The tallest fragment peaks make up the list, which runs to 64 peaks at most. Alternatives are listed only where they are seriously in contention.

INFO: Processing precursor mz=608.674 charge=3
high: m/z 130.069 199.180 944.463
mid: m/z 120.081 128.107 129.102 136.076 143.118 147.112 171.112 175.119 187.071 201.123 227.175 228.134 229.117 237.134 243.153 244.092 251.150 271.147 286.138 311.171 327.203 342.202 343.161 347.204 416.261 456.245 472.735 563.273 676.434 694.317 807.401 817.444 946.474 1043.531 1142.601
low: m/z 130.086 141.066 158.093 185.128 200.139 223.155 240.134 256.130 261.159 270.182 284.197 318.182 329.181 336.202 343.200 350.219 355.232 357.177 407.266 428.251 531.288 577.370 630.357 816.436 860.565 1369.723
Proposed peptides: {"LIDLGGIVVHLMSETAR": "99%"}
PTMs: none | Elemental formula: C80H138N22O24S | Theoretical neutral mass: 1822.9975 Da | Intensity explained: 50% | Protein match: Ribosomal silencing factor RsfS (rsfS, Q73LW7) | Measured neutral mass: 1823.000 Da | Residues the ladder does not order: G5-I7, S13-E14, T15-A16
Annotated peaks: 158.093 y1-17, 175.119 y1, 199.180 a2, 227.175 b2, 228.134 internal LGG, 270.182 internal GIV, 286.138 internal DLG, 327.203 internal GGIV, 336.202 internal VVH, 342.202 b3, 343.161 internal DLGG, 347.204 y3, 350.219 internal VHL, 472.735 y8(2+), 563.273 y5, 694.317 y6, 807.401 y7, 816.436 b16-18(2+), 944.463 y8, 1043.531 y9, 1142.601 y10, 1369.723 y13

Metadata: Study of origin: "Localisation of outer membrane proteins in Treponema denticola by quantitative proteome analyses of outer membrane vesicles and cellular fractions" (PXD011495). Material from Treponema denticola ATCC 35405 was analysed. Conditions of this sample: strain: ATCC 35405. Digestion was done with trypsin. MS/MS acquired on Q Exactive.